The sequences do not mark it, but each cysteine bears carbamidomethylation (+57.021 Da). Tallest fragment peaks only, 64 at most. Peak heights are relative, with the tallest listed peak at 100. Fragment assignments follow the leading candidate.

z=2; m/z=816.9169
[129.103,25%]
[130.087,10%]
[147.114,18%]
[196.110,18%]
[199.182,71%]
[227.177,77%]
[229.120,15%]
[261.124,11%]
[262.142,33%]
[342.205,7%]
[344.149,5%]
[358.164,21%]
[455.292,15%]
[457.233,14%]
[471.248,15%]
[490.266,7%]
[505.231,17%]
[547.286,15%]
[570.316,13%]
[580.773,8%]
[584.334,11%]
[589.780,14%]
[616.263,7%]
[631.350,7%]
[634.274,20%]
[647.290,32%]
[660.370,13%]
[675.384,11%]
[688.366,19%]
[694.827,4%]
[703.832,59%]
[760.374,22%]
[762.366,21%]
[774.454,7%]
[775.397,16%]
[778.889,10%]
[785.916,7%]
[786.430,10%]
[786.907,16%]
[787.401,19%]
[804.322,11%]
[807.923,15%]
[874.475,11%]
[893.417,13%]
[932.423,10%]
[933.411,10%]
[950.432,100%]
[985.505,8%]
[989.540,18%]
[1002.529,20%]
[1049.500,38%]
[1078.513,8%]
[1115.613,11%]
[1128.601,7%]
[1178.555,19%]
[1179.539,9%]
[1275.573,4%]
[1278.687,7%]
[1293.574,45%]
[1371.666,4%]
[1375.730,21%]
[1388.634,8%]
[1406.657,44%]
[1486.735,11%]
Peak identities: y1 147.114; y2 262.142; y4 505.231; y5 634.274; y6 762.366; y7 893.417; y8 950.432; y9 1049.500; y10 1178.555; y10 2+ 589.780; y11 1293.574; y11 2+ 647.290; y12 1406.657; y12 2+ 703.832; y13 2+ 760.374; b2 227.177; b4 455.292; b5 584.334; b10 1128.601; y1-H2O 129.103; y1-NH3 130.087; y5-H2O 616.263; y8-H2O 932.423; y8-NH3 933.411; y10-H2O 2+ 580.773; y11-H2O 1275.573; y12-H2O 2+ 694.827; a2 199.182; int. LD 229.120; int. LLD 342.205; int. DQ[Deamidated]V 344.149; int. LDQ[Deamidated] 358.164; int. LDQ[Deamidated]V 457.233; int. LLDQ[Deamidated] 471.248
Best candidate: LLLDQ[Deamidated]VGMKENEDK - 99%
PTMs: deamidation on Q5
Molecular formula: C69H117N17O26S
Error: +7.1 ppm
Intensity explained: 70%
Bond coverage: 12 of 13
Measured neutral mass: 1631.819 Da

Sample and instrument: Sample: Homo sapiens. Peptides were produced with trypsin as the protease. Method used for fragmentation: HCD.